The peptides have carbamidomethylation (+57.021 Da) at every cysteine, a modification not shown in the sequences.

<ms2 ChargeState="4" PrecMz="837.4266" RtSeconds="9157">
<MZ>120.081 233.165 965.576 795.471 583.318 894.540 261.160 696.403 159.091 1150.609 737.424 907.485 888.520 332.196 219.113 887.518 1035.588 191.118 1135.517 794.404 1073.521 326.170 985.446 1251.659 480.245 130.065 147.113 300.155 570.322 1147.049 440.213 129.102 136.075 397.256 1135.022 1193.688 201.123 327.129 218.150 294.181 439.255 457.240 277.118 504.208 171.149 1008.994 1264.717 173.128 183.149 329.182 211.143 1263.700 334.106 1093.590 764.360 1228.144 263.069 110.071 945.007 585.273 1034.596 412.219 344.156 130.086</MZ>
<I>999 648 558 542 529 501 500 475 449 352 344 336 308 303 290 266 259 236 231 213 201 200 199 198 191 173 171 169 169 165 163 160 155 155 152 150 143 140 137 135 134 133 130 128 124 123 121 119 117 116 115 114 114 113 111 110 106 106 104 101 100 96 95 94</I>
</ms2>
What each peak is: y1 147.113, y3 397.256, y5 583.318, y6 696.403, y7 795.471, y8 894.540, y9 965.576, y11 1193.688, y12 1264.717, y25++ 1228.144, b2 261.160, b3 332.196, b7 764.360, b20++ 985.446, b23++ 1135.022, y1-H2O 129.102, y1-NH3 130.086, y8-NH3++ 439.255, a2 233.165, int(DM[Oxidation]) 263.069, int(LAD) 300.155, int(VQT) 329.182, int(ADM[Oxidation]) 334.106, int(PMGLAD) 585.273, imm H 110.071, imm F 120.081, b23++ iso1 1135.517
Possible peptides: {"FLAADM[Oxidation]VQTANSGHPGAPMGLADIAVVLGEHLK": "fairly high"}
Mass error: -2.3 ppm; Cleavages seen: 15 of 32

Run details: Sample details: organism: microbial mat metagenome (Epsilon- and Gammaproteobacteria); material: filamentous microbial biofilm; setting: shallow-water marine gas vent, about 3 m depth; extract: total protein, Laemmli buffer and urea, in-gel trypsin digest; method: label-free nanoLC-MS/MS, C18, Q Exactive HF, data-dependent acquisition. Digestion protease: trypsin.